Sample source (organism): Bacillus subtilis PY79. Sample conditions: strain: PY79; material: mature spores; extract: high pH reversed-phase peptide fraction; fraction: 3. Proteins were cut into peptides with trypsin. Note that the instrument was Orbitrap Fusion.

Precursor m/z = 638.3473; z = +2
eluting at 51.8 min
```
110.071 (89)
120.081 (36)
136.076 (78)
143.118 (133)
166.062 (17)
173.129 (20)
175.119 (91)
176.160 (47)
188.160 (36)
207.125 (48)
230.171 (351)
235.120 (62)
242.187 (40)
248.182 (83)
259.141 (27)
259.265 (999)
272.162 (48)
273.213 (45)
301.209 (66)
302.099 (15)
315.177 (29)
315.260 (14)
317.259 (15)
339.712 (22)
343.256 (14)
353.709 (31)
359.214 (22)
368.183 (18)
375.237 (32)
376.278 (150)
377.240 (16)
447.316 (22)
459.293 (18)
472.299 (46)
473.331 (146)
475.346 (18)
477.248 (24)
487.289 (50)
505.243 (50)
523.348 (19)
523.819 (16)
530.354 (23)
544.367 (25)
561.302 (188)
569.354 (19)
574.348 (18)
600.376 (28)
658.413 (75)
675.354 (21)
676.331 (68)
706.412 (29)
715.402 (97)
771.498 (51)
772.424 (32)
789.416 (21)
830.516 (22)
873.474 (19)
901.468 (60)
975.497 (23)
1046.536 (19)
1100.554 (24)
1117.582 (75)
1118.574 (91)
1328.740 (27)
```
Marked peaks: y1 +R = 175.119 | y3 +VT = 375.237 | y5 +GE = 561.302 | y6 +N[+0.9840] = 676.331 | y7 +L = 789.416 | y8 +W = 975.497 | b1 +[+229.1629]-A = 301.209 | b2 +W = 487.289 | b3 +L = 600.376 | b4 +N[+0.9840] = 715.402 | b5 +G = 772.424 | b6 +E = 901.468 | y2-NH3 = 259.141 | a1 = 273.213 | a2 = 459.293 | a6 = 873.474 | internal-N[+0.9840]GE = 302.099 | intact tag = 230.171
Proposed peptide: [+229.1629]-AWLN[+0.9840]GEVTR (secure, 99%)
PTMs: a TMT 6/10/11-plex tag on the N-terminus and deamidation on N4
Calculated monoisotopic mass: 1274.6822 Da
Share of listed intensity explained: 30%
Backbone bonds with an ion: 7 of 8
From protein: Thiol-disulfide oxidoreductase YkuV (ykuV, O31699)
Protein's organism: Bacillus subtilis
Precursor neutral mass: 1274.680 Da
Order not shown by the fragments: V7-T8